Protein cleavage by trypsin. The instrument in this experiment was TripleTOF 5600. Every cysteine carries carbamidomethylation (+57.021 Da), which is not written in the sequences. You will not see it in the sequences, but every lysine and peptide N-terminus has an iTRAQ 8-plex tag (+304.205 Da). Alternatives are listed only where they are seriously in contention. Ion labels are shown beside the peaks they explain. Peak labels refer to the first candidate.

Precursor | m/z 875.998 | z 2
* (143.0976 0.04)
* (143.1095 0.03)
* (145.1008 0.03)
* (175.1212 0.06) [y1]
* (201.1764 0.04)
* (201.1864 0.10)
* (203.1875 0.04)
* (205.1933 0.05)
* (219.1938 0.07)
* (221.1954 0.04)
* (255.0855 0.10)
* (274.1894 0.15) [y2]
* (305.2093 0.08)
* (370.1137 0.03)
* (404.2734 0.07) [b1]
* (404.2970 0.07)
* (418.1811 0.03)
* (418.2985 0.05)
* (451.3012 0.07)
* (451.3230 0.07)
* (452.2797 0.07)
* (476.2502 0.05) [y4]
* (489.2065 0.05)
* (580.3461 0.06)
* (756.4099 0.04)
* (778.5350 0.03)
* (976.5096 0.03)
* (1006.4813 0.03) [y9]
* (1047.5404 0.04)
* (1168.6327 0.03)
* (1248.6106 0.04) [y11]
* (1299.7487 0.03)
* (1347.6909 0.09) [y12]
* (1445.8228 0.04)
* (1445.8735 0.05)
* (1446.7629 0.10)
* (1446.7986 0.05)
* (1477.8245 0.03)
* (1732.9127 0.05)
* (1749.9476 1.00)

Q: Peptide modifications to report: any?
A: None to report.

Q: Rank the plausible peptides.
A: VVELSTNIDSDVR - very high, 99%

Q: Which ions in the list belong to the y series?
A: y1, y2, y4, y9, y11 and y12.

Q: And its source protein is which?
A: Probable alanine--tRNA ligase, chloroplastic (Ahy_A06g030688, A0A445CX28), residues 416 to 428 (not unique: other genes encoding it, 1).

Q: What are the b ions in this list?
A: b1.

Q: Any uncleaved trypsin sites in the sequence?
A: None.